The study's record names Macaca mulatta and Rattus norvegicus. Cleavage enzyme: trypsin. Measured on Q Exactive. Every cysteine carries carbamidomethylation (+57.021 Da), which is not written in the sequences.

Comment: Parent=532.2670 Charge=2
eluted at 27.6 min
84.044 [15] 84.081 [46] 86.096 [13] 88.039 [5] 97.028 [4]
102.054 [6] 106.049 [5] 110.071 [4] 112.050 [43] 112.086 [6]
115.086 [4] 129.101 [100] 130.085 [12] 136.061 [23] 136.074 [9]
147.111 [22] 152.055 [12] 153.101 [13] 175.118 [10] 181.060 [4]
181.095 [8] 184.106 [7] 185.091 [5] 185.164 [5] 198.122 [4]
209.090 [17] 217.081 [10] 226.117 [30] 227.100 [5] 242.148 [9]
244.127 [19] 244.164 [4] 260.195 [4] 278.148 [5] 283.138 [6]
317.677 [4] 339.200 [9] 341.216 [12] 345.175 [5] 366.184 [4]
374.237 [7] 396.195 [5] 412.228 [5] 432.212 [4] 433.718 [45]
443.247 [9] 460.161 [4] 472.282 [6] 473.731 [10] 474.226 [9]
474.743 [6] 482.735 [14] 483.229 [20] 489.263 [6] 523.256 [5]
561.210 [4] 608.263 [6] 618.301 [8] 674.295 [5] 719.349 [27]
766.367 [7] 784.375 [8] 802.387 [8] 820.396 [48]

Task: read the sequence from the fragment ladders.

Given a precursor m/z of 532.2670 and a charge of 2+, the neutral mass equals 1062.519 Da.

Take water plus a proton (19.018) as the start and read the y series from the C-terminus:
y1 147.111: +128.093 = K
y2 260.195: +113.084 = L/I
y3 374.237: +114.042 = N
y4 489.263: +115.026 = D
y5 618.301: +129.038 = E
y6 719.349: +101.048 = T
y7 820.396: +101.047 = T
Spacing between the final y ion and MH+: 243.13 = a gap, perhaps D + K, or R + S

b series | from N-terminus | start H+ (1.007):
b2 244.127: +243.120 = a gap, perhaps D + K, or G + W, or R + S
b3 345.175: +101.048 = T

So far the sequence reads [243.120 Da]TTEDNLK, with masses in place of the unread parts. L stands for leucine or isoleucine, which have the same mass.

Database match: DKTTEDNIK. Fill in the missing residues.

The gap of 243.120 is DK, calculated 243.122.
Total: 1062.519 Da calculated, 1062.519 Da from the precursor.

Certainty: secure, 99%
Ion assignments:
147.111,y1 +K
260.195,y2 +I
374.237,y3 +N
489.263,y4 +D
618.301,y5 +E
719.349,y6 +T
820.396,y7 +T
474.743,y8++ +K
244.127,b2 +DK
345.175,b3 +T
129.101,y1-H2O
130.085,y1-NH3
802.387,y7-H2O
226.117,b2-H2O
227.100,b2-NH3
88.039,a1
523.256,parent-H2O++
460.161,int(TEDN)
84.044,imm. E-H2O
84.081,imm. K-NH3
86.096,imm. L/I
102.054,imm. E